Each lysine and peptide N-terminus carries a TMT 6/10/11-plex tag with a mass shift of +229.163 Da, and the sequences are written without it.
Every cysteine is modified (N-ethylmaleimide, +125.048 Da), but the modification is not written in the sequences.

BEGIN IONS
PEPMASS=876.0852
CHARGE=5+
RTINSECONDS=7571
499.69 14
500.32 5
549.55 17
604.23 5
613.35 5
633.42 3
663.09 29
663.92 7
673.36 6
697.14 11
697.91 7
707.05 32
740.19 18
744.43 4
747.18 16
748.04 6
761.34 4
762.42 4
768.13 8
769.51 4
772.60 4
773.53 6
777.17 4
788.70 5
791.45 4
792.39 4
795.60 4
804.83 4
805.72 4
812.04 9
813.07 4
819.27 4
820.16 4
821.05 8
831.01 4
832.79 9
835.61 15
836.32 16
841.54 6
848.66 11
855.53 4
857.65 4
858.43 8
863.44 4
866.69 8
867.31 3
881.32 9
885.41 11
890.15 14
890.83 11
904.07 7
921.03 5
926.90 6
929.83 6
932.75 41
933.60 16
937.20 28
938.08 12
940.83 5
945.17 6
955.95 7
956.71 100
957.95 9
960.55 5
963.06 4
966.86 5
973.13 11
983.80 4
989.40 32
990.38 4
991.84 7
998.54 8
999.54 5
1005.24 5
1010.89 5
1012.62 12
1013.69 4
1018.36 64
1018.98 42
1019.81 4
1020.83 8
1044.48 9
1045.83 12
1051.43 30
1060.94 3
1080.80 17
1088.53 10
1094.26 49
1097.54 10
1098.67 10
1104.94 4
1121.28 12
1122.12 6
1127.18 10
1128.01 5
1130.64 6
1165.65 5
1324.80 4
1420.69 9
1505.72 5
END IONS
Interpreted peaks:
549.55,b8^2+
663.09,b10^2+
768.13,y10^2+
812.04,y16^3+
835.61,y17^3+
885.41,b6
890.15,y18^3+
932.75,y19^3+
937.20,b15^2+
989.40,y21^3+
998.54,b7
999.54,b7 isotope
1018.36,y22^3+
1051.43,y23^3+
1080.80,b18^2+
1094.26,y24^3+
1097.54,b8
1121.28,b19-H2O^2+ or y25-H2O^3+
1127.18,y25^3+
1324.80,b10
Peptide: LEIGQDLVQVSVAQYADTVKPEFYLNSYTNKR
Match confidence: near certain, 99%
Competing matches: -
Modifications: only the fixed ones
Formula: C190[13C]12H318N45[15N]3O59
Error: +5.1 ppm
Cleavages seen: 12 of 31
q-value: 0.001
Species: Mus musculus
Order taken from the database: L1-D6, V12-A13, D17-T18, V19-E22, F23-R32

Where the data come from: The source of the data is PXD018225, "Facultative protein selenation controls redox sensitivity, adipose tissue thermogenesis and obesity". The sample under study is from Mus musculus. Digestion was done with trypsin. The mass spectrometer used was LTQ Orbitrap Velos, with CID as the fragmentation method. Expect fragment mass errors of up to 0.5 m/z.